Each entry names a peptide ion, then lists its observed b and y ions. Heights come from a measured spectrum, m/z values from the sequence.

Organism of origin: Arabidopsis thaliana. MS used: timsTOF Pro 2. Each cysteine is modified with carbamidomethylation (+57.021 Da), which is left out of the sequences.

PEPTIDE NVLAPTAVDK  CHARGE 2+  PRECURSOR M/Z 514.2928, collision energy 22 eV
m/z:214.119, abundance:664, label:b2
m/z:398.240, abundance:279, label:b4
m/z:533.293, abundance:352, label:y5
m/z:630.346, abundance:502, label:y6
m/z:701.383, abundance:368, label:y7
m/z:814.467, abundance:999, label:y8

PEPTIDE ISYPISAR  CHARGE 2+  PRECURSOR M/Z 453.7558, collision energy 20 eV
m/z:333.188, abundance:443, label:y3
m/z:446.272, abundance:357, label:y4
m/z:543.325, abundance:999, label:y5
m/z:706.388, abundance:575, label:y6
m/z:793.420, abundance:344, label:y7

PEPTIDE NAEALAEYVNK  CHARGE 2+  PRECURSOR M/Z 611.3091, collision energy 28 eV
m/z:261.156, abundance:673, label:y2
m/z:315.130, abundance:548, label:b3
m/z:386.167, abundance:310, label:b4
m/z:499.251, abundance:293, label:b5
m/z:523.287, abundance:532, label:y4
m/z:652.330, abundance:364, label:y5
m/z:723.367, abundance:999, label:y6
m/z:836.451, abundance:358, label:y7
m/z:862.394, abundance:440, label:b8
m/z:907.488, abundance:440, label:y8
m/z:1036.531, abundance:358, label:y9

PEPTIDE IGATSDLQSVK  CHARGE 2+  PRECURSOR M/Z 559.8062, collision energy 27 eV
m/z:343.198, abundance:539, label:b4
m/z:461.272, abundance:650, label:y4
m/z:545.257, abundance:588, label:b6
m/z:574.356, abundance:999, label:y5
m/z:658.341, abundance:386, label:b7
m/z:689.383, abundance:521, label:y6
m/z:776.415, abundance:447, label:y7
m/z:786.399, abundance:147, label:b8
m/z:877.463, abundance:631, label:y8
m/z:948.500, abundance:417, label:y9
m/z:1005.521, abundance:582, label:y10

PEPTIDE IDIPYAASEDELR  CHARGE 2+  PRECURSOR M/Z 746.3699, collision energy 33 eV
m/z:229.118, abundance:765, label:b2
m/z:288.203, abundance:999, label:y2
m/z:744.393, abundance:544, label:b7
m/z:748.347, abundance:430, label:y6
m/z:819.384, abundance:854, label:y7
m/z:831.425, abundance:443, label:b8
m/z:890.421, abundance:316, label:y8
m/z:1053.485, abundance:291, label:y9
m/z:1150.537, abundance:917, label:y10

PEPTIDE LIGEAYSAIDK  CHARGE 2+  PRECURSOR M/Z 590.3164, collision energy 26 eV
m/z:227.175, abundance:184, label:b2
m/z:533.293, abundance:197, label:y5
m/z:696.356, abundance:134, label:y6
m/z:767.393, abundance:163, label:y7
m/z:896.436, abundance:73, label:y8
m/z:953.457, abundance:999, label:y9
m/z:1033.520, abundance:109, label:b10
m/z:1066.542, abundance:71, label:y10

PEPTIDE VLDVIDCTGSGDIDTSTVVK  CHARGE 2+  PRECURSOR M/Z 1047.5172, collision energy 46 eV
m/z:328.187, abundance:999, label:b3
m/z:427.255, abundance:445, label:b4
m/z:446.297, abundance:664, label:y4
m/z:533.329, abundance:478, label:y5
m/z:540.339, abundance:428, label:b5
m/z:634.377, abundance:258, label:y6
m/z:655.366, abundance:489, label:b6
m/z:749.404, abundance:307, label:y7
m/z:815.397, abundance:428, label:b7
m/z:862.488, abundance:379, label:y8
m/z:916.444, abundance:412, label:b8
m/z:1034.536, abundance:461, label:y10
m/z:1121.568, abundance:307, label:y11
m/z:1178.590, abundance:533, label:y12
m/z:1279.638, abundance:373, label:y13
m/z:1439.668, abundance:417, label:y14
m/z:1554.695, abundance:401, label:y15